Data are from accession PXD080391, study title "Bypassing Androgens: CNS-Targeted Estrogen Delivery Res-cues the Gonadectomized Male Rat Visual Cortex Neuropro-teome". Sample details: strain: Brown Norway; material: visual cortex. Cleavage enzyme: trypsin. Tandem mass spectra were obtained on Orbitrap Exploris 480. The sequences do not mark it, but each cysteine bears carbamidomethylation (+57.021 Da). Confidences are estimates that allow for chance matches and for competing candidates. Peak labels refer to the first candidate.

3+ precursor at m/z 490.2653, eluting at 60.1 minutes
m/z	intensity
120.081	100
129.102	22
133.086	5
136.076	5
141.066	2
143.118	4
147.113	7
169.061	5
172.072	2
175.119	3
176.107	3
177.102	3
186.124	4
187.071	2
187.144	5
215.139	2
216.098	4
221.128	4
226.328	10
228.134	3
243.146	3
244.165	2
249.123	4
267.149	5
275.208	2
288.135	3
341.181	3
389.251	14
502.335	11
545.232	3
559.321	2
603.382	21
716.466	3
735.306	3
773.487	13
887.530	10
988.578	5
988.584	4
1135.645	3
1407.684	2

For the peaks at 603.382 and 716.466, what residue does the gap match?
Delta = 113.084; match: leucine or isoleucine (L/I) (residue mass 113.084).

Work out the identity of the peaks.
y1 +K at 147.113, y2 +K at 275.208, y4 +GG at 389.251, y5 +L at 502.335, y6 +T at 603.382, y7 +L at 716.466, y8 +G at 773.487, y9 +N at 887.530, y10 +T at 988.578, y11 +F at 1135.645, b2 +EG at 187.071, y1-H2O at 129.102, y11-H2O^2+ at 559.321, b2-H2O at 169.061, b7-H2O at 735.306, int(NG) at 172.072, int(GK) at 186.124, int(LT-CO) at 187.144, int(LT) at 215.139, int(TN) at 216.098, int(FT-CO) at 221.128, int(LGG) at 228.134, int(GGK) at 243.146, int(FT) at 249.123, immonium F at 120.081

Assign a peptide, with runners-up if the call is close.
EGFFTNGLTLGGKK (firm, 99%)

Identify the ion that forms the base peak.
What appears at m/z 120.081 is immonium F, namely the immonium ion of phenylalanine.

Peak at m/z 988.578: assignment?
m/z: 988.578 | Ion: y10 | Description: the last 10 residues (TNGLTLGGKK), charge 1+

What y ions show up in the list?
y1, y2, y4, y5, y6, y7, y8, y9, y10 and y11.

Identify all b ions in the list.
b2.